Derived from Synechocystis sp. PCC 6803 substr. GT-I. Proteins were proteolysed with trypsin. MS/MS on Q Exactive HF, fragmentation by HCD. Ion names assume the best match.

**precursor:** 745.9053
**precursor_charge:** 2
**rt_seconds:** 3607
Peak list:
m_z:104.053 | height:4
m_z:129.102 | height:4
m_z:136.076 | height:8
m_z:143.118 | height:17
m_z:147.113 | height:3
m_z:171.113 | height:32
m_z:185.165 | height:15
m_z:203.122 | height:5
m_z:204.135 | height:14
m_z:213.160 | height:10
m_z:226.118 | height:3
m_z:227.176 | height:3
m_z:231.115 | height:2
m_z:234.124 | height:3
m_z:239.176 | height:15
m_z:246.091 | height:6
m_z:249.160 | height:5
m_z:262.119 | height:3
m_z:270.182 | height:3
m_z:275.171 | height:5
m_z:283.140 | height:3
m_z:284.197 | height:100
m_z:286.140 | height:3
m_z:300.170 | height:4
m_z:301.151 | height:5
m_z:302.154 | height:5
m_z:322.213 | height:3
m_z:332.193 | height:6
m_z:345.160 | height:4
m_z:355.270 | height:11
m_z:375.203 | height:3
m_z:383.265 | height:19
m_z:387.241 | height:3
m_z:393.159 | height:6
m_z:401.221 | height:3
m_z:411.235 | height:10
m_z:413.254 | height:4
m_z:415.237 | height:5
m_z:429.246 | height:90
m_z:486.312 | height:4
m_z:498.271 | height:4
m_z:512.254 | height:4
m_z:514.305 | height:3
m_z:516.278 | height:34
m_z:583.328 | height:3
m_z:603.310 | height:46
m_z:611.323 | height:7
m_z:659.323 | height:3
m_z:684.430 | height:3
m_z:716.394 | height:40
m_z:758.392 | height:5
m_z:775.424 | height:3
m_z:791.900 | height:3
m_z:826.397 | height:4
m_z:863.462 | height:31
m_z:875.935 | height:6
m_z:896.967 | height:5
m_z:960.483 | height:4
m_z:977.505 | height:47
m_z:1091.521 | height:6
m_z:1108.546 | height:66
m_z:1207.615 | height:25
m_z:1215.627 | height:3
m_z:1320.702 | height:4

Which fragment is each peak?
147.11 = y1 | 204.14 = y2 | 275.17 = y3 | 332.19 = y4 | 429.25 = y5 | 516.28 = y6 | 603.31 = y7 | 716.39 = y8 | 863.46 = y9 | 977.51 = y10 | 1108.55 = y11 | 1207.62 = y12 | 1320.70 = y13 | 171.11 = b2 | 284.20 = b3 | 383.27 = b4 | 514.31 = b5 | 775.42 = b7 | 129.10 = y1-H2O | 498.27 = y6-H2O | 960.48 = y10-NH3 | 1091.52 = y11-NH3 | 611.32 = b6-NH3 | 758.39 = b7-NH3 | 143.12 = a2 | 355.27 = a4 | 486.31 = a5 | 185.17 = internal-LV-CO | 203.12 = internal-VM-CO | 213.16 = internal-LV | 226.12 = internal-PGA | 227.18 = internal-LL | 231.12 = internal-VM | 234.12 = internal-NF-CO | 246.09 = internal-MN | 262.12 = internal-NF | 283.14 = internal-PGAG | 345.16 = internal-VMN | 375.20 = internal-NFL | 393.16 = internal-MNF | 104.05 = Imm-M

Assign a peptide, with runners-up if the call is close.
1) GLLVMNFLSSPGAGK	near certain, 99%

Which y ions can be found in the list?
y1, y2, y3, y4, y5, y6, y7, y8, y9, y10, y11, y12 and y13.

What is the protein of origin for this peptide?
Hydrogenase maturation factor HypB (hypB, P74218), residues 87 to 101.

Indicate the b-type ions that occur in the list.
b2, b3, b4, b5 and b7.

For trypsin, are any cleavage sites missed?
No.